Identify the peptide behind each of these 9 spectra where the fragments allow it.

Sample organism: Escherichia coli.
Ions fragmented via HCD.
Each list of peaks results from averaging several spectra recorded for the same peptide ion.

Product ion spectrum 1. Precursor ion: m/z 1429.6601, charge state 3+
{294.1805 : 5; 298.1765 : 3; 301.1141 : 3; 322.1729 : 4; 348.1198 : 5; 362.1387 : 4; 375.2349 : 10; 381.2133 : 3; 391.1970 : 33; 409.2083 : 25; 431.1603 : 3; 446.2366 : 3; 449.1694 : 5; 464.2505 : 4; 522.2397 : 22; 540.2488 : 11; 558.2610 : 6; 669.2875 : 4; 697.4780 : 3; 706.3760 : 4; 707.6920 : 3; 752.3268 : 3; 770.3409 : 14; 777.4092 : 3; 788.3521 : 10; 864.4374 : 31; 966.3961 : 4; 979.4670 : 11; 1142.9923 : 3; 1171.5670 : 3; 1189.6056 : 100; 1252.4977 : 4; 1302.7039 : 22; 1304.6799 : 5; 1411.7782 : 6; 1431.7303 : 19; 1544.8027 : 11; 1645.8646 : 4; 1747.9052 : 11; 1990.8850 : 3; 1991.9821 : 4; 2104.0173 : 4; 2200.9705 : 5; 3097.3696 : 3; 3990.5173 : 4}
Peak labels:
  375.2349 y3 +SLR
  706.3760 y6 +TTE
  777.4092 y7 +A
  864.4374 y8 +S
  979.4670 y9 +D
  1189.6056 y11 +PL
  1302.7039 y12 +L
  1431.7303 y13 +E
  1544.8027 y14 +L
  1645.8646 y15 +T
  322.1729 b3 +E(pyro)PI
  409.2083 b4 +S
  540.2488 b5 +M
  669.2875 b6 +E
  770.3409 b7 +T
  391.1970 b4-H2O
  522.2397 b5-H2O
  752.3268 b7-H2O
  294.1805 a3
  381.2133 a4
  298.1765 PIS internal
  348.1198 SME internal
  362.1387 MET internal
  449.1694 SMET internal
  558.2610 PISME internal
Putative IDs:
1) E(pyro)PISMETPIGDDEDSH(ox)LGDFIEDTTLELPLDSATTESLR	0.55
2) E(pyro)PISMETP(ox)IGDDEDSHLGDFIEDTTLELPLDSATTESLR	0.30
Same sequence; the site is what is uncertain.

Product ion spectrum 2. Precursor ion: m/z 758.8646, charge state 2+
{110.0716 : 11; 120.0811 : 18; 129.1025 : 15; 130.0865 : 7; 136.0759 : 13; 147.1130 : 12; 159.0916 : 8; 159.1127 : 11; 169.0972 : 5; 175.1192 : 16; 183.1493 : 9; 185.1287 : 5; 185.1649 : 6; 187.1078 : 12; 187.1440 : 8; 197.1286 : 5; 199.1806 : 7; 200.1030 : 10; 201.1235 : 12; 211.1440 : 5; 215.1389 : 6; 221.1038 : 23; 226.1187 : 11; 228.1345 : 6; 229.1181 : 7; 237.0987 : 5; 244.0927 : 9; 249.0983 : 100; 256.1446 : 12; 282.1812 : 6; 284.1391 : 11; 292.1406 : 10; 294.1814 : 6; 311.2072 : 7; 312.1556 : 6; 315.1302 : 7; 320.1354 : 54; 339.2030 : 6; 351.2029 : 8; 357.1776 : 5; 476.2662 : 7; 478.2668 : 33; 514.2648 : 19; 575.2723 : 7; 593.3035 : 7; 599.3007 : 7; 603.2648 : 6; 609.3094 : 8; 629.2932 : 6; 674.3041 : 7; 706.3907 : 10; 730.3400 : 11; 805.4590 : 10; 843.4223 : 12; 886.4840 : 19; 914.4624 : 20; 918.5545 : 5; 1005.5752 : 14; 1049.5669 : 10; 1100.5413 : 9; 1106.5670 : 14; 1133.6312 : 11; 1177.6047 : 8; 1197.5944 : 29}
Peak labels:
  147.1130 y1 +K
  294.1814 y2 +F
  351.2029 y3 +G
  514.2648 y4 +Y
  629.2932 y5 +D
  730.3400 y6 +T
  843.4223 y7 +L
  914.4624 y8 +A
  1100.5413 y9 +W
  1197.5944 y10 +P
  599.3007 y10++
  249.0983 b2 +E(pyro)H
  320.1354 b3 +A
  603.2648 b5 +PW
  674.3041 b6 +A
  129.1025 y1-H2O
  130.0865 y1-NH3
  221.1038 a2
  292.1406 a3
  575.2723 a5
  169.0972 AP internal
  185.1287 AL internal
  187.1440 LT-CO internal
  197.1286 LT-H2O internal
  215.1389 LT internal
  256.1446 PW-CO internal
  284.1391 PW internal
  110.0716 H immonium
  120.0811 F immonium
  136.0759 Y immonium
  159.0916 W immonium
Putative IDs:
1) E(pyro)HAPWALTDYGFK	0.99
Elemental formula: C73H97N17O19
Bonds covered: 11 of 12

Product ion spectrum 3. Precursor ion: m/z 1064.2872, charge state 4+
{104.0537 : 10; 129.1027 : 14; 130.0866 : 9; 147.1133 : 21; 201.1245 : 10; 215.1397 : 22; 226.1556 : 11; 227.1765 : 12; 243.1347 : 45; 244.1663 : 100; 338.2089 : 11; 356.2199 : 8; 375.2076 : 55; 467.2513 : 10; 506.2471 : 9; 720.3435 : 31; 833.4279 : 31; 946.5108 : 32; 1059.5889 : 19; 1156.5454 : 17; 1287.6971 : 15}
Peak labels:
  147.1133 y1 +K
  244.1663 y2 +P
  375.2076 y3 +M
  506.2471 y4 +M
  720.3435 y6 +DV
  833.4279 y7 +L
  946.5108 y8 +L
  1059.5889 y9 +L
  1287.6971 y11 +DL
  243.1347 b2 +EL
  356.2199 b3 +L
  129.1027 y1-H2O
  130.0866 y1-NH3
  226.1556 y2-H2O
  338.2089 b3-H2O
  467.2513 b4-H2O
  215.1397 a2
  201.1245 SI internal
  227.1765 LL internal
  104.0537 M immonium
Putative IDs:
1) ELLEMEGFNVIVAHDGEQALDLLDDSIDLLLLDVMMPK	0.90
Elemental formula: C188H305N43O62S3
Bonds covered: 11 of 37

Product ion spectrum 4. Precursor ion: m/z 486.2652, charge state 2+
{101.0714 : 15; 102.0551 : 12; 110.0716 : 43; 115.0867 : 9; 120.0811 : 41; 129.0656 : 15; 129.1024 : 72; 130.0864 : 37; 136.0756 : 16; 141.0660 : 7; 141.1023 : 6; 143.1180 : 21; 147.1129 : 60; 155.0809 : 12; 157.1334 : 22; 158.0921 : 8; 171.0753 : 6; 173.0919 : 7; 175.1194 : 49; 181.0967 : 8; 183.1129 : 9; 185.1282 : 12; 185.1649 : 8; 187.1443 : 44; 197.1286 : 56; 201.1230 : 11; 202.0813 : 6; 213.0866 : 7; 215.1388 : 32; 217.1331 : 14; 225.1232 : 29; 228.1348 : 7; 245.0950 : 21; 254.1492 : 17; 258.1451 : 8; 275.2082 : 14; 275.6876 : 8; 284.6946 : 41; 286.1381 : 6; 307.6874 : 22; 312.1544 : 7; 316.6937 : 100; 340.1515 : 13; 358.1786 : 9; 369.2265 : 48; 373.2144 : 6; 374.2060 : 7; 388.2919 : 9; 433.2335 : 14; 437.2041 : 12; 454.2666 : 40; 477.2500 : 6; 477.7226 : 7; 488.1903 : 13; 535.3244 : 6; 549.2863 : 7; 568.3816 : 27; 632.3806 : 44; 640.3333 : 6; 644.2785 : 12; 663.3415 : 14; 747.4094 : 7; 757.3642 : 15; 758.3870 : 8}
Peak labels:
  147.1129 y1 +K
  275.2082 y2 +K
  388.2919 y3 +I
  535.3244 y4 +M(ox)
  632.3806 y5 +P
  316.6937 y5++
  747.4094 y6 +D
  374.2060 y6++
  225.1232 b2 +E(pyro)L
  340.1515 b3 +D
  437.2041 b4 +P
  129.1024 y1-H2O
  130.0864 y1-NH3
  568.3816 y5-CH4SO
  284.6946 y5-CH4SO++
  197.1286 a2
  312.1544 a3
  454.2666 parent-CH4SO++
  358.1786 PM(ox)I internal
Putative IDs:
1) E(pyro)LDPM(ox)IKK	0.99
Elemental formula: C43H74N10O13S
Bonds covered: 6 of 7

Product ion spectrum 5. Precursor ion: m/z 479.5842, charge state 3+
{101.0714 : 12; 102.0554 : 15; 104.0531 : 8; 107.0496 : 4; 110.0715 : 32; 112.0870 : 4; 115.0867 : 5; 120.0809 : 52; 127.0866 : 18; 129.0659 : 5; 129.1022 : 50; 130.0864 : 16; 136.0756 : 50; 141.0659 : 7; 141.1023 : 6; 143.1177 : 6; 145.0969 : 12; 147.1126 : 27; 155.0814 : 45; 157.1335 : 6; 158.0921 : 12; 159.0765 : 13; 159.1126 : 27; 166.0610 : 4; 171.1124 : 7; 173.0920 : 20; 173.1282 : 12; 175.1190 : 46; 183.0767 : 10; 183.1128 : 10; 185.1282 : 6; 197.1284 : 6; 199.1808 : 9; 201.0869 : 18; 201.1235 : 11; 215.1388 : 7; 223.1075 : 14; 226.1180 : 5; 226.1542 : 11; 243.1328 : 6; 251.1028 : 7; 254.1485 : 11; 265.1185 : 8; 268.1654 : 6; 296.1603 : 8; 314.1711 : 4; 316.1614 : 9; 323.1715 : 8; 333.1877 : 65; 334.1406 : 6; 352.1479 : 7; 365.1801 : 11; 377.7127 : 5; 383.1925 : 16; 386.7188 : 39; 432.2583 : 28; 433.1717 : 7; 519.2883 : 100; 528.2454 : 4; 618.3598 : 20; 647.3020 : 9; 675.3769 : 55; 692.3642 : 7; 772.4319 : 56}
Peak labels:
  175.1190 y1 +R
  333.1877 y3 +GT
  432.2583 y4 +V
  519.2883 y5 +S
  618.3598 y6 +V
  675.3769 y7 +G
  772.4319 y8 +P
  386.7188 y8++
  201.0869 b2 +EA
  314.1711 b3 +L
  158.0921 y1-NH3
  316.1614 y3-NH3
  377.7127 y8-H2O++
  183.0767 b2-H2O
  296.1603 b3-H2O
  383.1925 b4-H2O
  647.3020 b6-H2O
  102.0554 a1
  173.0920 a2
  127.0866 PG-CO internal
  141.0659 GT-H2O internal
  155.0814 PG internal
  157.1335 AL-CO internal
  159.0765 GT internal
  173.1282 LS-CO internal
  183.1128 LS-H2O internal
  185.1282 AL internal
  201.1235 LS internal
  223.1075 SY-CO internal
  251.1028 SY internal
  254.1485 PGV internal
  265.1185 YT internal
  334.1406 SYT-H2O internal
  352.1479 SYT internal
  112.0870 R-NH3 immonium
  136.0756 Y immonium
Putative IDs:
1) EALSYTPGVSVGTR	0.99
Elemental formula: C62H101N17O22
Bonds covered: 9 of 13

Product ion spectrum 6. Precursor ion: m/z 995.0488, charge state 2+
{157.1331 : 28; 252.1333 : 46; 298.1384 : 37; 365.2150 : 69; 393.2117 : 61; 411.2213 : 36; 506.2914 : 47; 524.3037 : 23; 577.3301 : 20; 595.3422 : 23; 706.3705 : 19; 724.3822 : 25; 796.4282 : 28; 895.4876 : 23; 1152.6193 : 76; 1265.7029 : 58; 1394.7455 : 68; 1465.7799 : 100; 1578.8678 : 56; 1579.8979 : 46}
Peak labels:
  895.4876 y8
  1152.6193 y11 +SGI
  1265.7029 y12 +I
  1394.7455 y13 +E
  1465.7799 y14 +A
  1578.8678 y15 +L
  298.1384 b3 +EPA
  411.2213 b4 +I
  524.3037 b5 +L
  595.3422 b6 +A
  724.3822 b7 +E
  393.2117 b4-H2O
  506.2914 b5-H2O
  577.3301 b6-H2O
  706.3705 b7-H2O
Putative IDs:
1) EPAILAEISGIVSFGKETK	0.90
Elemental formula: C90H149N21O29
Bonds covered: 7 of 18

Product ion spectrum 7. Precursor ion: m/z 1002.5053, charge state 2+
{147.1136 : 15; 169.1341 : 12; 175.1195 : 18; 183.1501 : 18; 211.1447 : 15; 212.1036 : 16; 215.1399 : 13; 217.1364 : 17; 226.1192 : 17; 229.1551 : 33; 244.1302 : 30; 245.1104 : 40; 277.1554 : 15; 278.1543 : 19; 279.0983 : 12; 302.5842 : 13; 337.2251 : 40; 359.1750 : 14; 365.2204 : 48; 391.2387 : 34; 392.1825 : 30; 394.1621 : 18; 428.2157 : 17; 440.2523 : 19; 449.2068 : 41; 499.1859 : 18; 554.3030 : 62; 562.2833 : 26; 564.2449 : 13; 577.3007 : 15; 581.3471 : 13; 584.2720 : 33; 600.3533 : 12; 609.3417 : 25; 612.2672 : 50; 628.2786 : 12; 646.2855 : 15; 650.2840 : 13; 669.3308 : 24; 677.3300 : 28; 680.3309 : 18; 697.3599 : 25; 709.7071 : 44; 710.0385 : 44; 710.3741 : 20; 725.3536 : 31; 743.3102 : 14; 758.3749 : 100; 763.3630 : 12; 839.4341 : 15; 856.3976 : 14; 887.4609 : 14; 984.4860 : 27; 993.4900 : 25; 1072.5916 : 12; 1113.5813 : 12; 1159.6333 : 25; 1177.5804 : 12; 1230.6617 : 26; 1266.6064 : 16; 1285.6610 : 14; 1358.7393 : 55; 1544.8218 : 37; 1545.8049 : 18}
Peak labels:
  175.1195 y1 +R
  1072.5916 y10
  1159.6333 y11 +S
  1230.6617 y12 +A
  1358.7393 y14 +GA
  1544.8218 y15 +W
  646.2855 b5
  628.2786 b5-H2O
  993.4900 parent-H2O++
  1545.8049 y15 13C
Putative IDs:
1) ESDKWGAASSEDLLAVIGR	0.90
Elemental formula: C86H138N24O31
Bonds covered: 6 of 18

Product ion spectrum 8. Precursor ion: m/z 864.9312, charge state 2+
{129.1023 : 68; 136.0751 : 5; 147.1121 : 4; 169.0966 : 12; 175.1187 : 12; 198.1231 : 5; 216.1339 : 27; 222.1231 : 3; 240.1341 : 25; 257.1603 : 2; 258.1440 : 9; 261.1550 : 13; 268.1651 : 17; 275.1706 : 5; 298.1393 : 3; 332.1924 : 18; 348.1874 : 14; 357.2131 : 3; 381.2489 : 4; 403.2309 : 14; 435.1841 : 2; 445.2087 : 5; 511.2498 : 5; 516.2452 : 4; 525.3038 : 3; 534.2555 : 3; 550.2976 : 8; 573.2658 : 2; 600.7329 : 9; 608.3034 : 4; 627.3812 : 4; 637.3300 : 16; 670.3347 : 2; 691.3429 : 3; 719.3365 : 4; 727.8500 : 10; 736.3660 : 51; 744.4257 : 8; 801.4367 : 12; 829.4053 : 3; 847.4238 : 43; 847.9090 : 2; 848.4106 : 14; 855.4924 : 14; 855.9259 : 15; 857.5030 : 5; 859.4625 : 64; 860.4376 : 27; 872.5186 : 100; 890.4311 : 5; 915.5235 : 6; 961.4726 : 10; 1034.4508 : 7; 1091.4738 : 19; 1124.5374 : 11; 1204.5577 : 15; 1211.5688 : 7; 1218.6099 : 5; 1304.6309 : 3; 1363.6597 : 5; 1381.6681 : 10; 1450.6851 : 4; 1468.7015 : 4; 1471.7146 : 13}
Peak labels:
  261.1550 y2 +KN
  348.1874 y3 +S
  511.2498 y4 +Y
  1034.4508 y9
  1091.4738 y10 +G
  1204.5577 y11 +L
  1471.7146 y14 +PAV
  736.3660 y14++
  258.1440 b2 +EK
  525.3038 b5 +PAV
  1218.6099 b12
  1381.6681 b13 +Y
  691.3429 b13++
  1468.7015 b14 +S
  727.8500 y14-NH3++
  240.1341 b2-H2O
  1363.6597 b13-H2O
  1450.6851 b14-H2O
  855.9259 parent-H2O++
  268.1651 PAV internal
  381.2489 PAVL internal
  435.1841 EAAY internal
  136.0751 Y immonium
Putative IDs:
1) EKPAVLGHDEAAYSKN	0.90
Elemental formula: C75H117N21O26
Bonds covered: 7 of 15

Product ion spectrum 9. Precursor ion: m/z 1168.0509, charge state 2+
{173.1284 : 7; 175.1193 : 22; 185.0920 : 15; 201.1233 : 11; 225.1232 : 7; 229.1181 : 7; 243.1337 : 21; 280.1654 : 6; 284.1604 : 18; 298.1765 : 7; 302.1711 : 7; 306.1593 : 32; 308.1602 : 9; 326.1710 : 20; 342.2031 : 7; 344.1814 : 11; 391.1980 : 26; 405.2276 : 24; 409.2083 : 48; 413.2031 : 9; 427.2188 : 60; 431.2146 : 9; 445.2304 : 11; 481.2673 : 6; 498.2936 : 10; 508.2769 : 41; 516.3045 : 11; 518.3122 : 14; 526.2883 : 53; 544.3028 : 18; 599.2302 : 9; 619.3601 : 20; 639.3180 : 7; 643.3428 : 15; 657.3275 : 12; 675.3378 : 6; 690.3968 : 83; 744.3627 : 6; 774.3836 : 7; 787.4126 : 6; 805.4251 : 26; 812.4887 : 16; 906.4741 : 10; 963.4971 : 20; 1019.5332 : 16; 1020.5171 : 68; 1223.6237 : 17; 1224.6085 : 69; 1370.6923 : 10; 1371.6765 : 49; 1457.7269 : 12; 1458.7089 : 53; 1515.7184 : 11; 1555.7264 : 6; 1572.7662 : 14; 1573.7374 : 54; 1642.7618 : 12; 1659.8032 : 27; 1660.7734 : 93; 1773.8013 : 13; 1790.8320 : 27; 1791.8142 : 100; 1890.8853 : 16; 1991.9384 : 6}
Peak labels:
  175.1193 y1 +R
  306.1593 y2 +M
  405.2276 y3 +V
  518.3122 y4 +L
  619.3601 y5 +T
  690.3968 y6 +A
  805.4251 y7 +N(deam)
  906.4741 y8 +T
  963.4971 y9 +G
  1020.5171 y10 +G
  1224.6085 y12 +GF
  1371.6765 y13 +F
  1458.7089 y14 +S
  1573.7374 y15 +N(deam)
  1660.7734 y16 +S
  1791.8142 y17 +M
  1890.8853 y18 +V
  1991.9384 y19 +T
  243.1337 b2 +EL
  344.1814 b3 +T
  445.2304 b4 +T
  544.3028 b5 +V
  675.3378 b6 +M
  787.4126 y7-H2O
  1555.7264 y15-H2O
  1642.7618 y16-H2O
  1773.8013 y17-H2O
  225.1232 b2-H2O
  326.1710 b3-H2O
  427.2188 b4-H2O
  526.2883 b5-H2O
  657.3275 b6-H2O
  744.3627 b7-H2O
  516.3045 a5
  173.1284 TV-CO internal
  201.1233 TV internal
  284.1604 TTV-H2O internal
  302.1711 TTV internal
Putative IDs:
1) ELTTVMSN(deam)SFGFGGTN(deam)ATLVMR	0.99
Elemental formula: C100H159N25O35S2
Bonds covered: 19 of 21